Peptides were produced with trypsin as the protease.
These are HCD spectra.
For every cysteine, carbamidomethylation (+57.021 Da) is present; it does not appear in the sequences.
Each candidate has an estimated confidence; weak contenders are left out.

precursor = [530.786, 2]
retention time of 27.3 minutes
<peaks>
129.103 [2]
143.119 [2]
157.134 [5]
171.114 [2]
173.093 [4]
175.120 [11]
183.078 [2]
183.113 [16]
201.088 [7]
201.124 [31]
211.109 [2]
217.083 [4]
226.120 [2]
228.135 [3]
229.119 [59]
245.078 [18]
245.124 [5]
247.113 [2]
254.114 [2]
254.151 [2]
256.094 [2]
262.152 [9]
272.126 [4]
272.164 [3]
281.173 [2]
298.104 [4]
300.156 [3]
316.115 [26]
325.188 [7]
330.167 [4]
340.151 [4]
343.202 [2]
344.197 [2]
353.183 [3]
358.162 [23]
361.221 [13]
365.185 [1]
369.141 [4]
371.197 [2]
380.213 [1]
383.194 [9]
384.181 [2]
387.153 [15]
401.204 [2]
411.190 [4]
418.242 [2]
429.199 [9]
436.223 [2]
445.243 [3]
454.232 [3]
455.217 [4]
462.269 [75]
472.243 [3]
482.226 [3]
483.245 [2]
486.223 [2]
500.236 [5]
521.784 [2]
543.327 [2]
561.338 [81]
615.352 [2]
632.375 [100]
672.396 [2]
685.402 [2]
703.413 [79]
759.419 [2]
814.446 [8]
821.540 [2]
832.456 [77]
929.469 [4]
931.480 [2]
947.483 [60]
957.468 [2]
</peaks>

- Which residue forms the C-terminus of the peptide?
  Arginine, written R.

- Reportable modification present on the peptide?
  Yes, it bears deamidation on N2.

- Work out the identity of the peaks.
  y1 +R at 175.12, y2 +S at 262.15, y3 +V at 361.22, y4 +T at 462.27, y5 +V at 561.34, y5++ at 281.17, y6 +A at 632.38, y7 +A at 703.41, y8 +E at 832.46, y9 +N(deam) at 947.48, b2 +LN(deam) at 229.12, b3 +E at 358.16, b4 +A at 429.20, b5 +A at 500.24, y2-NH3 at 245.12, y3-NH3 at 344.20, y4-NH3 at 445.24, y5-H2O at 543.33, y5-H2O++ at 272.16, y6-NH3 at 615.35, y7-H2O at 685.40, y7-H2O++ at 343.20, y8-H2O at 814.45, y9-H2O at 929.47, b2-H2O at 211.11, b3-H2O at 340.15, b4-H2O at 411.19, b5-H2O at 482.23, a2 at 201.12, a3 at 330.17, a4 at 401.20, a5 at 472.24, p-H2O++ at 521.78, internal-AV-CO at 143.12, internal-AV at 171.11, internal-EA-CO at 173.09, internal-EA-H2O at 183.08, internal-EA at 201.09, internal-N(deam)E-CO at 217.08, internal-N(deam)E at 245.08, internal-EAA-H2O at 254.11, internal-EAA at 272.13, internal-N(deam)EA-H2O at 298.10, internal-N(deam)EA at 316.12, internal-EAAV at 371.20, internal-N(deam)EAA at 387.15

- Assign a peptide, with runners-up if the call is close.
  {"LN(deam)EAAVTVSR": 0.99}